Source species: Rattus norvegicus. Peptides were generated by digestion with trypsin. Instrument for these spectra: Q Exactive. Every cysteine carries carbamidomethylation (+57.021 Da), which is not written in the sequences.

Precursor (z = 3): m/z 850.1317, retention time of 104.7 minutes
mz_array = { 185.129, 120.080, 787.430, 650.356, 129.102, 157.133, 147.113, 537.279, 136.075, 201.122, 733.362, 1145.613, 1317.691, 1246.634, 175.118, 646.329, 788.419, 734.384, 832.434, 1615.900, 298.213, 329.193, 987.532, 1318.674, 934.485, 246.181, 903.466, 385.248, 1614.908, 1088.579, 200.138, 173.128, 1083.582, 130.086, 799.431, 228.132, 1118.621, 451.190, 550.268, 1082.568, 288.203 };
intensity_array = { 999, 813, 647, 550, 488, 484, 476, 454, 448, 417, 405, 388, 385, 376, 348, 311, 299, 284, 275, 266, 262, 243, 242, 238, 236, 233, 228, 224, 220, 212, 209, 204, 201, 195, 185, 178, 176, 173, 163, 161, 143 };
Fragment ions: y1+ (175.118), y4+ (537.279), y5+ (650.356), y6+ (787.430), y8+ (987.532), y9+ (1088.579), y10+ (1145.613), y11+ (1246.634), y12+ (1317.691), y15+ (1614.908), y20++ (1082.568), b2+ (185.129), b3+ (298.213), b4+ (385.248), b9+ (934.485), b11+ (1118.621), y15-NH3++ (799.431), a2+ (157.133), LS-CO internal (173.128), LS internal (201.122), PDTH internal (451.190), F immonium (120.080), y15+ isotope (1615.900)
Putative peptide: LALSPDTHVLALATGTSIHLFNTR
How sure: 99%
Modified residues: none | Monoisotopic mass: 2547.3809 Da | Error: -3.0 ppm | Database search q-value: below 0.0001 | Organism: Rattus norvegicus | Observed mass: 2547.373 Da | Residues whose order the peaks leave open: L1-A2, P5-V9, L10-A11, S17-I18, F21-T23